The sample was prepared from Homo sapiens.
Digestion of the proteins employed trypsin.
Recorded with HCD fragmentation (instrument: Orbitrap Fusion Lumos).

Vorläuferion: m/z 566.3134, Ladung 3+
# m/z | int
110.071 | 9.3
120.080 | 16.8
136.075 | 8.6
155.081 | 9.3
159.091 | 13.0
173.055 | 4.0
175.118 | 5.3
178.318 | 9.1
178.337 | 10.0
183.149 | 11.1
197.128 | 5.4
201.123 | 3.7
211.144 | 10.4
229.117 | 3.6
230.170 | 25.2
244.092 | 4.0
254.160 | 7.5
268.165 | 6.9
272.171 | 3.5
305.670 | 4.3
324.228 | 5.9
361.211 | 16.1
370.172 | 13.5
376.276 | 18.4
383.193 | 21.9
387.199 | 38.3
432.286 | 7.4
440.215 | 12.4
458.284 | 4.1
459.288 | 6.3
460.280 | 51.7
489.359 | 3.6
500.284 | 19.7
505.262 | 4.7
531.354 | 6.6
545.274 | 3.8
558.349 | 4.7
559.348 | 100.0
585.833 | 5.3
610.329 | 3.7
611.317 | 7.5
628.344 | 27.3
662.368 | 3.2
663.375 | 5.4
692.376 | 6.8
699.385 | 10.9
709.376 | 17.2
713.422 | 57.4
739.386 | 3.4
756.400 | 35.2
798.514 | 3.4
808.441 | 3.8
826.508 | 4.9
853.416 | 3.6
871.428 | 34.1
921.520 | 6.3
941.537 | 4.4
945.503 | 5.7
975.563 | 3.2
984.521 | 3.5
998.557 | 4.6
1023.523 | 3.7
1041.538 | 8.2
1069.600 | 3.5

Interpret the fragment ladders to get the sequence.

In neutral form, the 3+ precursor at m/z 566.3134 has a mass of 1695.918 Da.

Reading the y ions from the C-terminus, with water plus a proton (19.018) as the start:
y 387.199: +368.181 = a gap, left open
y 500.284: +113.085 = L/I
y 628.344: +128.060 = Q
y 699.385: +71.041 = A
y 756.400: +57.015 = G
y 871.428: +115.028 = D
y 984.521: +113.093 = L/I
y 1041.538: +57.017 = G
From the last y ion to the intact peptide (MH+): 655.39 = a gap, left open

Take a proton (1.007) as the start and read the b series from the N-terminus:
b1 361.211: +360.204 = M with the terminal +229.16
b2 460.280: +99.069 = V
b3 559.348: +99.068 = V
b5 713.422: +154.074 = a gap that may be G + P (this step gives no order)
b6 826.508: +113.086 = L/I
b7 941.537: +115.029 = D
b8 998.557: +57.020 = G
b9 1069.600: +71.043 = A

Given the precursor mass, the b ion at 559.348 and the y ion at 1041.538 break bonds that are 97.05 apart: P

Together the steps give [TMT6plex]-MVVPGLDGAQL[368.181], with each open stretch written as its mass. Each L may be isoleucine.

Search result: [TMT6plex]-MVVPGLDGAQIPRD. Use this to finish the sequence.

The gap of 368.181 is PRD, calculated 368.181.
The whole peptide comes to 1695.918 Da, against 1695.918 measured.

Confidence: very high
What each peak is: 559.348 = b3, 713.422 = b5, 460.280 = b2, 387.199 = y3, 756.400 = y7, 871.428 = y8, 628.344 = y5, 230.170 = intact tag, 383.193 = internal PGLD, 500.284 = y4, 361.211 = b1, 370.172 = y3-NH3, 440.215 = internal PGLDG, 183.149 = internal IP-CO, 699.385 = y6, 211.144 = internal IP, 155.081 = internal PG, 1041.538 = y10, 254.160 = internal PR, 611.317 = y5-NH3, 432.286 = a2, 268.165 = internal PGL, 531.354 = a3, 197.128 = internal VP, 826.508 = b6, 998.557 = b8, 941.537 = b7, 305.670 = y5-H2O²⁺, 173.055 = internal DG, 244.092 = internal DGA, 201.123 = internal LD-CO, 1023.523 = y10-H2O, 610.329 = y5-H2O, 229.117 = internal LD, 853.416 = y8-H2O, 1069.600 = b9, 984.521 = y9, 798.514 = a6